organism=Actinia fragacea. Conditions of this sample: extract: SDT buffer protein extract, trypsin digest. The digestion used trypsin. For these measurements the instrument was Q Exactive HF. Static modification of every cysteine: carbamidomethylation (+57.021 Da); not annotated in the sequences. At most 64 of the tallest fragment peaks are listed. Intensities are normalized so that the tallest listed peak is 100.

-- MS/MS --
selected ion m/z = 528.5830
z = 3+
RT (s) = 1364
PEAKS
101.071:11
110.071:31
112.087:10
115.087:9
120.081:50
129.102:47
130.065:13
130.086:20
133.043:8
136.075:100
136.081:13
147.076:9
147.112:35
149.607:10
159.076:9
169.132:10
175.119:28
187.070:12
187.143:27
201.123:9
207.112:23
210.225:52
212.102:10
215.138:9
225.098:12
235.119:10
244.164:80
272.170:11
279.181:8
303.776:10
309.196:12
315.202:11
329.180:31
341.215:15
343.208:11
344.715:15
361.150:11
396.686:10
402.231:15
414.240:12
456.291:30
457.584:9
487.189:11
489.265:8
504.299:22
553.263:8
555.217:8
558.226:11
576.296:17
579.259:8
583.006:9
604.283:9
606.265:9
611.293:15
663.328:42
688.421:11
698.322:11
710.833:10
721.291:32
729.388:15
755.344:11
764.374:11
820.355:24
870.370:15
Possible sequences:
1. YASHFDVTSSSSAPK, 99%
PTMs: none; Molecular formula: C69H102N18O25; Precursor error: +0.5 ppm; Share of listed intensity explained: 52%; Bond coverage: 11 of 14; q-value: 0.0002; Source protein: Arsenite methyltransferase (LOC116304912, A0A6P8IX11); Position in protein: 323-337; Neutral mass: 1582.727 Da
Ions assigned:
- y1, 147.112
- y2, 244.164
- y3, 315.202
- y4, 402.231
- y5, 489.265
- y6, 576.296
- y7, 663.328
- y8, 764.374
- y14^2, 710.833
- b5, 606.265
- b6, 721.291
- b6^2, 361.150
- b7, 820.355
- y1-H2O, 129.102
- y1-NH3, 130.086
- a2, 207.112
- int AS, 159.076
- int VT, 201.123
- int SH, 225.098
- int SHFD, 487.189
- imm(H), 110.071
- imm(F), 120.081
- imm(Y), 136.075